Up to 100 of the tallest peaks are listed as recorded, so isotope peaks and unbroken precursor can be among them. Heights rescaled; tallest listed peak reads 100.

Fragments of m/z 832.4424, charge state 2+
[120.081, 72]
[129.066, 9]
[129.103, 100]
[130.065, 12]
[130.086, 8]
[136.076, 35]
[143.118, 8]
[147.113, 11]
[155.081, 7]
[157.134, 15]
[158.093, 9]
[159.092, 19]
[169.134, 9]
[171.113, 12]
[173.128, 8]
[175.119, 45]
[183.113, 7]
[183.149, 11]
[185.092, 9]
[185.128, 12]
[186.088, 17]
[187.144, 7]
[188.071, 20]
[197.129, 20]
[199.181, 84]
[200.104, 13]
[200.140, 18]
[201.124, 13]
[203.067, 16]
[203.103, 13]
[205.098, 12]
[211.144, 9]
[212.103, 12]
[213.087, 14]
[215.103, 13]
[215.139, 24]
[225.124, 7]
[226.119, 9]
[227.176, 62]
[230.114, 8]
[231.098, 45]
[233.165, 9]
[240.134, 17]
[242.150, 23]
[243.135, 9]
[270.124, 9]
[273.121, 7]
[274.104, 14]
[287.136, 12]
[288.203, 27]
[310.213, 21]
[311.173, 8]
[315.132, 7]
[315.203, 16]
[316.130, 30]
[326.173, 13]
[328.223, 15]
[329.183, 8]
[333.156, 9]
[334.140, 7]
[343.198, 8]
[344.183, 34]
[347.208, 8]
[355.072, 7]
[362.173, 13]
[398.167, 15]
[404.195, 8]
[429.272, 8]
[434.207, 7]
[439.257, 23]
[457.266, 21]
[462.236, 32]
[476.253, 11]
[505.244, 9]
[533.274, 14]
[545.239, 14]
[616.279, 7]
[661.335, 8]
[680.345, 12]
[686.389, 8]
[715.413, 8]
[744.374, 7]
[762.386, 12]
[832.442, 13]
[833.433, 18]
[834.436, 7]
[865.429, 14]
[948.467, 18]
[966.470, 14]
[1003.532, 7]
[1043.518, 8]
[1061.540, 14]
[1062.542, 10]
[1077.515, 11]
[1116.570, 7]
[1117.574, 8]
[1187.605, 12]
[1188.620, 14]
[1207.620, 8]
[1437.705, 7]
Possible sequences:
#1 ILTEIQTGQFAKEW (confidence 99%)
Modified residues: none
Theoretical neutral mass: 1662.8617 Da
Matched intensity: 40%
Cleavages seen: 10 of 13
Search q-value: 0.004
Protein match: Ketol-acid reductoisomerase (NADP(+)) (ilvC, A0A0K2G8M2)
Residues: 276-289
Species: Nitrospira moscoviensis
Residues the ladder does not order: I5-Q6, G8-Q9
Assignments:
imm. F	120.081
imm. W	159.092
a2	199.181
y1	205.098
b2	227.176
internal QTG	287.136
b3-18	310.213
internal AKE-18	311.173
y2-18	316.130
internal LTE-18	326.173
b3	328.223
internal AKE	329.183
internal GQF	333.156
y2	334.140
internal IQT	343.198
internal LTE	344.183
internal FAK	347.208
internal GQFA	404.195
a4	429.272
internal TGQF	434.207
b4-18	439.257
b4	457.266
y3	462.236
internal FAKE	476.253
y4	533.274
y5	680.345
parent^2	832.442
y7	865.429
y8-18	948.467
y8	966.470
y9-17	1077.515
y10	1207.620
y12	1437.705

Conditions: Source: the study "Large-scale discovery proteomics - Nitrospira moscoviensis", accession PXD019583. Biological source: Nitrospira moscoviensis. Sample details: strain: M-1; genome: NZ_CP011801.1; material: cells; medium: NOB mineral salts medium with nitrite; setting: membrane bioreactor, steady state; extract: membrane protein fraction (DDM solubilised). For digestion, trypsin was used. Tandem mass spectra were obtained on Q Exactive.